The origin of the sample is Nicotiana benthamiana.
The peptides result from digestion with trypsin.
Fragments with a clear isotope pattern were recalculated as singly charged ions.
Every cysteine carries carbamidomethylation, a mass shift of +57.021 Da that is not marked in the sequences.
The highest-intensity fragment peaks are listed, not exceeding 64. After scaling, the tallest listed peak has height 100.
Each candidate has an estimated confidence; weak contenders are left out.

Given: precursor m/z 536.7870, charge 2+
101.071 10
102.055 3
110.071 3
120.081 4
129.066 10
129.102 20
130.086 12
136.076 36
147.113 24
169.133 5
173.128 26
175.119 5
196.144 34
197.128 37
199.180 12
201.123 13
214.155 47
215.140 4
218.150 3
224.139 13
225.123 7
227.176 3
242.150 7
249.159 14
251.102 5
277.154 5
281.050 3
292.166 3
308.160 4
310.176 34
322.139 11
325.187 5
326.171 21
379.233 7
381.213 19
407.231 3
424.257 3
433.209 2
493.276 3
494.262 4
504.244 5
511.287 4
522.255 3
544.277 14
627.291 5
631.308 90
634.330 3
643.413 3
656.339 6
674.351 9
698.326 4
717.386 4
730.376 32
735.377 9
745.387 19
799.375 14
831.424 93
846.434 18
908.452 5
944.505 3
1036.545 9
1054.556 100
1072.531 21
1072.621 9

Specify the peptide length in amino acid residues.
The peptide is 9 residues long.

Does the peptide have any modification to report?
No.

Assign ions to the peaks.
147.11 y1, 310.18 y2, 381.21 y3, 544.28 y4, 631.31 y5, 730.38 y6, 831.42 y7, 944.51 y8, 242.15 b2, 129.10 y1-18, 130.09 y1-17, 292.17 y2-18, 224.14 b2-18, 225.12 b2-17, 325.19 b3-18, 326.17 b3-17, 424.26 b4-18, 511.29 b5-18, 674.35 b6-18, 745.39 b7-18, 908.45 b8-18, 101.07 a1, 214.16 a2, 173.13 int. TV-28, 197.13 int. IT-18, 201.12 int. TV, 215.14 int. IT, 251.10 int. SY, 322.14 int. SYA, 136.08 Imm-Y

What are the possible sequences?
QITVSYAYK
Probability correct: 99%
Not ruled out: nothing close

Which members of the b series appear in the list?
b2.